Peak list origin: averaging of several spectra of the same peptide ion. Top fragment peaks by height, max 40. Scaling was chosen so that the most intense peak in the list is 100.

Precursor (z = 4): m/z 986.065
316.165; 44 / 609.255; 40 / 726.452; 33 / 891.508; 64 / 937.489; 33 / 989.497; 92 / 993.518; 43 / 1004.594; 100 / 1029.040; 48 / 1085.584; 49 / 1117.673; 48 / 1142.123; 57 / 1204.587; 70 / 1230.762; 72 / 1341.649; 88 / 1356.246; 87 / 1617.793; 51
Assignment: IAKVGFFAGILLPAFILIALAAIYLHSGAPVAIEMDSK
Estimated confidence: 0.90
Modified residues: none | Calculated monoisotopic mass: 3940.2304 Da | From protein: Glutamate/gamma-aminobutyrate antiporter (gadC, P63235)
Peak labels:
ion	m/z
y5	609.26
y9	989.50
y12 +SGA	1204.59
y13 +H	1341.65
y15 +YL	1617.79
y19(2+)	993.52
y20(2+) +A	1029.04
y21(2+) +I	1085.58
y22(2+) +L	1142.12
y26(2+)	1356.25
b9	891.51
b10 +I	1004.59
b11 +L	1117.67
b12 +L	1230.76
int(PAF)	316.17

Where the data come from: Species sampled: Escherichia coli. The fragments were produced by HCD.